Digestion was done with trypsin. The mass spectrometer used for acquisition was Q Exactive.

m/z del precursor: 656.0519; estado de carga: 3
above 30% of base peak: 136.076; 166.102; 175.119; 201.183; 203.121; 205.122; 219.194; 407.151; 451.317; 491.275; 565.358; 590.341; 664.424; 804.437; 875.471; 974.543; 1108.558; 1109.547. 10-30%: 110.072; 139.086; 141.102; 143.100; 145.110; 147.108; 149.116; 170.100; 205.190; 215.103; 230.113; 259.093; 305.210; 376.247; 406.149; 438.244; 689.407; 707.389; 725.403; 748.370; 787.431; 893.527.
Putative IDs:
* [+304.2054]-GEVVDAVVTQVNK[+304.2054] [0.99]
Chemical formula: C72[13C]14H148N22[15N]2O27
Mass error: -0.9 ppm
Explained intensity: 41%
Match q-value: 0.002
Residues whose order the peaks leave open: G1-E2, T9-Q10
Marked peaks:
305.21: whole tag
451.32: y1+
491.28: b2+
565.36: y2+
590.34: b3+
664.42: y3+
689.41: b4+
804.44: b5+
875.47: b6+
893.53: y5+
974.54: b7+